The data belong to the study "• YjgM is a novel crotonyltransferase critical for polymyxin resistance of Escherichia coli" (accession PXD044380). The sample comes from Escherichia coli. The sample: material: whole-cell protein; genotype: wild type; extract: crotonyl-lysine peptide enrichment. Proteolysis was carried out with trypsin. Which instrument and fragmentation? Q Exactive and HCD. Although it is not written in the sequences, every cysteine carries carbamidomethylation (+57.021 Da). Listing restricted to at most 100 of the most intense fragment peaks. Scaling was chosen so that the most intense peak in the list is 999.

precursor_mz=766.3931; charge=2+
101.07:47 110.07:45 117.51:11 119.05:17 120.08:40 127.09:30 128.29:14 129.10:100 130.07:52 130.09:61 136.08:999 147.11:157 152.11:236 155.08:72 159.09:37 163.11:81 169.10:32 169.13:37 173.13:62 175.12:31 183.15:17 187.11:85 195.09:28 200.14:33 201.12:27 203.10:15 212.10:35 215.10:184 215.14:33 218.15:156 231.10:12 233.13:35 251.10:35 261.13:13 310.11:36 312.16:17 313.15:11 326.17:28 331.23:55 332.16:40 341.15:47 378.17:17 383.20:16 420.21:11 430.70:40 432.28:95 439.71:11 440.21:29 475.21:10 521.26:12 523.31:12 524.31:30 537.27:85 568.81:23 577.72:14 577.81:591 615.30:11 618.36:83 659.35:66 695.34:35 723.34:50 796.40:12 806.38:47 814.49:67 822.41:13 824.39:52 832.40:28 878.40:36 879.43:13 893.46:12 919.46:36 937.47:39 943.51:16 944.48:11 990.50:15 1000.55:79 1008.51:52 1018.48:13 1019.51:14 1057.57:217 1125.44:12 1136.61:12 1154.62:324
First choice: VDYPGGEK[Crotonyl]WTLAK (90%)
Calculated monoisotopic mass: 1530.7718 Da
Bond coverage: 9 of 12
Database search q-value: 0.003
From protein: Trehalose-6-phosphate hydrolase (treC, P28904)
Order not fixed by the main ion series: V1-D2, G6-K8
Fragment matches:
| m/z | ion |
|---|---|
| 136.08 | imm Y |
| 577.81 | y10^2 |
| 1154.62 | y10 |
| 1057.57 | y9 |
| 215.10 | b2 |
| 147.11 | y1 |
| 218.15 | y2 |
| 129.10 | y1-18 |
| 432.28 | y4 |
| 187.11 | a2 |
| 537.27 | int(PGGEK[Crotonyl]) |
| 618.36 | y5 |
| 1000.55 | y8 |
| 155.08 | int(PG) |
| 659.35 | y11^2 |
| 130.09 | y1-17 |
| 331.23 | y3 |
| 723.34 | int(PGGEK[Crotonyl]W) |
| 341.15 | int(PGGE) |
| 159.09 | imm W |
| 212.10 | int(PGG) |
| 233.13 | int(YP-28) |
| 215.14 | int(TL) |
| 200.14 | y2-18 |
| 127.09 | int(PG-28) |
| 440.21 | int(GGEK[Crotonyl]) |
| 326.17 | int(EK[Crotonyl]) |
| 201.12 | y2-17 |
| 568.81 | y10-18^2 |
| 378.17 | b3 |
| 261.13 | int(YP) |
| 1136.61 | y10-18 |